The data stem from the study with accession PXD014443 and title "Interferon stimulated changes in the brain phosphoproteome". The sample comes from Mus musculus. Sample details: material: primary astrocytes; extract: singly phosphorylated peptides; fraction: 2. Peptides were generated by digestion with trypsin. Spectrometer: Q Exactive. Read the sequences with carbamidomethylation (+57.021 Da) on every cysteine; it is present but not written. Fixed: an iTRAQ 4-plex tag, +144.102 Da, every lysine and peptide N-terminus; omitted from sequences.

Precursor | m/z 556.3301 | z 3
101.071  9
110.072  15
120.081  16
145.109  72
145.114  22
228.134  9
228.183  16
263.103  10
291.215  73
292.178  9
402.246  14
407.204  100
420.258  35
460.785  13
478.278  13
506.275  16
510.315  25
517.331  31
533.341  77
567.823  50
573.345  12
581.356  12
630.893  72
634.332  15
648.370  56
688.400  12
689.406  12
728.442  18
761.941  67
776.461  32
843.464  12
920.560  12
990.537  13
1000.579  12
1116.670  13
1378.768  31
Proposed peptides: {"FDVQLKDLEK": "almost certain"}
Modifications: only the fixed ones
Matched intensity: 72%
Cleavages seen: 9 of 9
Protein match: Small ribosomal subunit protein uS8 (Rps15a, P62245)
Taxon: Mus musculus
Neutral mass: 1665.968 Da
Residues the ladder does not order: none
Matched peaks: y1 (291.215) | y2 (420.258) | y3 (533.341) | y4 (648.370) | y5 (920.560) | y5^2+ (460.785) | y6^2+ (517.331) | y7^2+ (581.356) | y8^2+ (630.893) | y9^2+ (688.400) | b1 (292.178) | b2 (407.204) | b3 (506.275) | b4 (634.332) | b6^2+ (510.315) | b7^2+ (567.823) | y2-H2O (402.246) | a3 (478.278) | VQ internal (228.134) | imm(Q) (101.071) | imm(F) (120.081) | cleaved tag (145.109)